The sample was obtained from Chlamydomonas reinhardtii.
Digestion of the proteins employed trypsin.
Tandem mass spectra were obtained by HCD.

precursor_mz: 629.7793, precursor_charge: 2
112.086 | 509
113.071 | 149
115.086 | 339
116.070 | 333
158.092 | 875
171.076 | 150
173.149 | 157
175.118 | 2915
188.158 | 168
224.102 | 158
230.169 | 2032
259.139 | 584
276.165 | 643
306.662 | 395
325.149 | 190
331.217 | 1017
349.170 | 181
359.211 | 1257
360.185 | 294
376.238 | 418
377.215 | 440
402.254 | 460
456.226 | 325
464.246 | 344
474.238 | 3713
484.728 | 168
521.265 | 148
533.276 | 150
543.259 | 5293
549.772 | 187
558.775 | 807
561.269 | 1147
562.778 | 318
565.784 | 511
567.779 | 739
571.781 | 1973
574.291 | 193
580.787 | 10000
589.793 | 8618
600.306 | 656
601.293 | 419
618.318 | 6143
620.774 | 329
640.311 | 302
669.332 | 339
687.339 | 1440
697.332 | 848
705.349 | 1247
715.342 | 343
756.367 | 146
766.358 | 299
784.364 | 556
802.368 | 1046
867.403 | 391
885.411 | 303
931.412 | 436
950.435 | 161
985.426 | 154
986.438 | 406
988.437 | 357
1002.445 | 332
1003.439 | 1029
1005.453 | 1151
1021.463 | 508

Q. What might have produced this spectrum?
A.
- [+229.1629]-EDS[+79.9663]PGSTTR, 99%

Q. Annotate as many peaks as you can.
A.
ion	m/z
y1	175.118
y2	276.165
y3	377.215
y4	464.246
y5	521.265
y6	618.318
b1	359.211
b2	474.238
y1-NH3	158.092
y2-NH3	259.139
y3-NH3	360.185
y6-H2O	600.306
y6-NH3	601.293
y7-H3PO4	687.339
y8-H3PO4	802.368
b2-H2O	456.226
b3-H3PO4	543.259
b4-H3PO4	640.311
b5-H3PO4	697.332
b6-H3PO4	784.364
b7-H3PO4	885.411
a1	331.217
precursor-H3PO4++	580.787
precursor-H2O++	620.774
imm. R-NH3	112.086
cleaved tag	230.169

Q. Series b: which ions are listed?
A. b1 and b2.

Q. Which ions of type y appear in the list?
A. y1, y2, y3, y4, y5 and y6.